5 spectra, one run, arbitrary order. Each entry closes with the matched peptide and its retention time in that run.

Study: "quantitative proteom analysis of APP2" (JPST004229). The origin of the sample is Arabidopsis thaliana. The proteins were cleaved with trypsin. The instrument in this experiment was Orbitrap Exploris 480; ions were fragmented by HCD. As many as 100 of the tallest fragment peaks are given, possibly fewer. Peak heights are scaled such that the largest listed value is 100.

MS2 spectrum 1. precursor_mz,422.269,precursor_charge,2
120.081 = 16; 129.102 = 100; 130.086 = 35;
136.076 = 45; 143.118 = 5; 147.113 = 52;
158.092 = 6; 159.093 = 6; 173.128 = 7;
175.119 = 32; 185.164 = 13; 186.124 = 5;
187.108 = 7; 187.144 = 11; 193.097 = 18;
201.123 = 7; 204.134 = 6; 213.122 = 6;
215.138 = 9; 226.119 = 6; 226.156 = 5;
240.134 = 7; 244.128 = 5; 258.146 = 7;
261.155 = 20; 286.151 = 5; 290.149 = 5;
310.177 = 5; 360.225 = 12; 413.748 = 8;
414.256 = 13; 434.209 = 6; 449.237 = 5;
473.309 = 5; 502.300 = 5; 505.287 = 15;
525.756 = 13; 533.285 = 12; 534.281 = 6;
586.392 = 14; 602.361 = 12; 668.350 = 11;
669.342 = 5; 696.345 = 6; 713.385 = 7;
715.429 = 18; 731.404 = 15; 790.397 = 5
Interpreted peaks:
y1 +K	147.113
y2 +G	204.134
y3 +G	261.155
y4 +V	360.225
y5 +I	473.309
y6 +I	586.392
y7 +E	715.429
b2 +KE	258.146
y1-H2O	129.102
y1-NH3	130.086
y2-H2O	186.124
y2-NH3	187.108
y3-NH3	244.128
b2-H2O	240.134
Sequences that fit: {"KEIIVGGK": 0.99}
Elution time: 10.0 minutes

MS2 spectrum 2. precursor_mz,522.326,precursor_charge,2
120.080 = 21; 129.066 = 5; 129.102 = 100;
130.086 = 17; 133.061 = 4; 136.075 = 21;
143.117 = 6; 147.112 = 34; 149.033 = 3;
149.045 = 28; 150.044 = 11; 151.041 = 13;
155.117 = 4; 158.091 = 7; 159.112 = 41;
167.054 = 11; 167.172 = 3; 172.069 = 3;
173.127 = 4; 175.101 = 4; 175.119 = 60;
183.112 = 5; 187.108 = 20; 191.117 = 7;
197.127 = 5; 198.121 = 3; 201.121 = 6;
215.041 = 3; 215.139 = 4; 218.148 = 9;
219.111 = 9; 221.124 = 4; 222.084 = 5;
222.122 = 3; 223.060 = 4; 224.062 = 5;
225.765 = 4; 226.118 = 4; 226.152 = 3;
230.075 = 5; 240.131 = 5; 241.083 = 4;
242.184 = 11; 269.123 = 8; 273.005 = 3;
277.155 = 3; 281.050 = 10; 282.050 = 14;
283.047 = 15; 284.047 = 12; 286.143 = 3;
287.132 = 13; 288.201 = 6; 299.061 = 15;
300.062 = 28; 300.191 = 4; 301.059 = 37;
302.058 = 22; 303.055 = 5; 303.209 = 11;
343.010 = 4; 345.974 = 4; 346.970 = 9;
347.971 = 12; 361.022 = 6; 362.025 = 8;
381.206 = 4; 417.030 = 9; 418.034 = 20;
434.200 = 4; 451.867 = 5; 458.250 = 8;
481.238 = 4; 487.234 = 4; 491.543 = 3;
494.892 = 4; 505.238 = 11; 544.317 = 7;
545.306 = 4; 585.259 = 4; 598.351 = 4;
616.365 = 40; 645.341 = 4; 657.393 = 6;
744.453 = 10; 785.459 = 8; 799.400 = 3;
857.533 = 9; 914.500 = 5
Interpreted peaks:
y1 +K	147.112
y2 +A	218.148
y6	616.365
y7 +K	744.453
y8 +L	857.533
b2 +SV	187.108
b3 +L	300.191
y1-H2O	129.102
y1-NH3	130.086
y2-NH3	201.121
y6-H2O	598.351
a2	159.112
Sequences that fit: {"SVLKPSTLAK": 0.98}
Elution time: 20.9 minutes

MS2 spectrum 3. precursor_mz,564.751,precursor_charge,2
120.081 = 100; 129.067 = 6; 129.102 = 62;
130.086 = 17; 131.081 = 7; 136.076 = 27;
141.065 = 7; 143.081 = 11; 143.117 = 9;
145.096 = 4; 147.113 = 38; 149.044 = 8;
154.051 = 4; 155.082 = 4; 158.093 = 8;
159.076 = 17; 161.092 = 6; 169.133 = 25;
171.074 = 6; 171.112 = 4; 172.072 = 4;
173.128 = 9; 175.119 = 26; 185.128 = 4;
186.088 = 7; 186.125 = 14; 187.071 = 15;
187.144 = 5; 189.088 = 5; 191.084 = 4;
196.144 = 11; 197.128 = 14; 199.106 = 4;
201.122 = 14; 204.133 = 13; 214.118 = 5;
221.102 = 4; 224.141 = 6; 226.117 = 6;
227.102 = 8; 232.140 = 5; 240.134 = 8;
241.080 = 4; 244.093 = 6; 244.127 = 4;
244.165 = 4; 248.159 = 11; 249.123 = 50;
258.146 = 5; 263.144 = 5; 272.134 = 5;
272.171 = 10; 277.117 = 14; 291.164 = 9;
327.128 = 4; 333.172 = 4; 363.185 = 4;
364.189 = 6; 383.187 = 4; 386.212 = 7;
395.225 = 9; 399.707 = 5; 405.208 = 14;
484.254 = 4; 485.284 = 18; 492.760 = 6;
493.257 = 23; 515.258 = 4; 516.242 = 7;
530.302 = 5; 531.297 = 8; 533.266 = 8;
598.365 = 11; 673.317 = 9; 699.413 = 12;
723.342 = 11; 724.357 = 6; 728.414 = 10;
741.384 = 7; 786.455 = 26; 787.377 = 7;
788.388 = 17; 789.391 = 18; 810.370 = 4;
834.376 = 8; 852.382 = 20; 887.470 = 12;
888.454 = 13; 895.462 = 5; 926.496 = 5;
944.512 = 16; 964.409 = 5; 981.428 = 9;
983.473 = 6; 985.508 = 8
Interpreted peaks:
y1 +K	147.113
y2 +G	204.133
y3 +S	291.164
y4 +N	405.208
y5 +Q	533.266
y6 +W(kyn)	723.342
y7 +E	852.382
y8 +E	981.428
b2 +FE	277.117
y1-H2O	129.102
y1-NH3	130.086
y2-H2O	186.125
y5-H2O	515.258
y5-NH3	516.242
y7-H2O	834.376
a2	249.123
imm(F)	120.081
Sequences that fit: {"FEEW(kyn)QNSGK": 0.90}
Elution time: 19.5 minutes

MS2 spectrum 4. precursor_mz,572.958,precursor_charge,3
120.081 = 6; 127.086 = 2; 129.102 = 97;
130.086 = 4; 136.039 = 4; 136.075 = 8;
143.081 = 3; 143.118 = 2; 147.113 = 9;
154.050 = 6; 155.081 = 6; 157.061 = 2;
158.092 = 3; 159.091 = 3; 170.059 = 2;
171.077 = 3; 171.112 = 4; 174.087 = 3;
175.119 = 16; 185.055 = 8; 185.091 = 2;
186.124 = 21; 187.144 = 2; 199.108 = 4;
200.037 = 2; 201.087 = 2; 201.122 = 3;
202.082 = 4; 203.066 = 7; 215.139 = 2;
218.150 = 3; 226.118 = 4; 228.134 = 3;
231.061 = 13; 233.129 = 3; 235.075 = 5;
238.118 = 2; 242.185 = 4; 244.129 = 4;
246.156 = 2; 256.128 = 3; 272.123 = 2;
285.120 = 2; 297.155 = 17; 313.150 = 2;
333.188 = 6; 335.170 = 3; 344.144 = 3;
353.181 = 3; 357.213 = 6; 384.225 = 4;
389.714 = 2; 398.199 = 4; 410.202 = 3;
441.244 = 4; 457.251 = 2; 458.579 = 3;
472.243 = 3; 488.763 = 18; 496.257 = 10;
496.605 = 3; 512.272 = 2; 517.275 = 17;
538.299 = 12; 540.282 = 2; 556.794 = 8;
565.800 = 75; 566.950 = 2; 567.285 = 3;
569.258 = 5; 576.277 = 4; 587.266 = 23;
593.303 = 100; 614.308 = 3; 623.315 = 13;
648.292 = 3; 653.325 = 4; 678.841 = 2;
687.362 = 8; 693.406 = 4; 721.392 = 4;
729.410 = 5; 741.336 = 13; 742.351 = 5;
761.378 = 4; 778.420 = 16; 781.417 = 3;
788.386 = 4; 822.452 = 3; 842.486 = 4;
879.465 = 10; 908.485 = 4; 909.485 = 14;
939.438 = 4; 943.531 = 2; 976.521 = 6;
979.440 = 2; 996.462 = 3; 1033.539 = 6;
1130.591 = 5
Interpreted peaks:
y1 +R	175.119
y2 +A	246.156
y3 +S	333.188
y5 +PY	593.303
y5²⁺	297.155
y6 +K	721.392
y7 +G	778.420
y7²⁺	389.714
y8 +T	879.465
y9 +P	976.521
y9²⁺	488.763
y10 +G	1033.539
y10²⁺	517.275
y11 +P	1130.591
y11²⁺	565.800
y12²⁺ +D	623.315
y13²⁺ +K	687.362
y13³⁺	458.579
b2 +DD	231.061
b3 +L	344.144
b4 +K	472.243
b5 +D	587.266
b7 +PG	741.336
b9 +PT	939.438
b10 +G	996.462
y1-NH3	158.092
y5-NH3	576.277
y11-H2O²⁺	556.794
y12-H2O²⁺	614.308
y13-NH3²⁺	678.841
b5-H2O	569.258
b10-NH3	979.440
a2	203.066
precursor-H2O³⁺	566.950
precursor-NH3³⁺	567.285
int PG-CO	127.086
int PG	155.081
int PT-CO	171.112
int GK	186.124
int PT	199.108
int GPT-H2O	238.118
int LK	242.185
int KD	244.129
int GPT	256.128
int GPTG	313.150
int PGPT	353.181
int DLK	357.213
int PTGK	384.225
int PGPTG	410.202
int PGPTGK	538.299
imm(Y)	136.075
Sequences that fit: {"DDLKDPGPTGKPYSAR": 0.99}
Elution time: 28.9 minutes

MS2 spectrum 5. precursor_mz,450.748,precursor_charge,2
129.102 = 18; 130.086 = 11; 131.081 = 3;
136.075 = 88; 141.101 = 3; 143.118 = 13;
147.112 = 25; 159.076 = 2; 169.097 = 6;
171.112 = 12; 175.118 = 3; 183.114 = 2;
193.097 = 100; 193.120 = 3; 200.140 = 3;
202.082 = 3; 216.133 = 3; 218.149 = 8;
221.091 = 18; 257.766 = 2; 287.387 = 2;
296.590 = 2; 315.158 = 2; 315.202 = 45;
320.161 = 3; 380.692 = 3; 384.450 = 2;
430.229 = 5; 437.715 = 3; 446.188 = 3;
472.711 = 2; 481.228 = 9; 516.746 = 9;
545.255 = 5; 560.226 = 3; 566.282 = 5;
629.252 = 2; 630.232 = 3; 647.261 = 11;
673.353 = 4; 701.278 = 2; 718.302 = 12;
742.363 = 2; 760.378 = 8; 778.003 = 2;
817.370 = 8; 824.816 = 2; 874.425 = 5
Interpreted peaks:
y1 +K	147.112
y2 +A	218.149
y3 +P	315.202
y4 +D	430.229
b2 +IG	171.112
y1-H2O	129.102
y1-NH3	130.086
a2	143.118
a3	200.140
Sequences that fit: {"IGGRSDPAK": 0.99}
Elution time: 8.1 minutes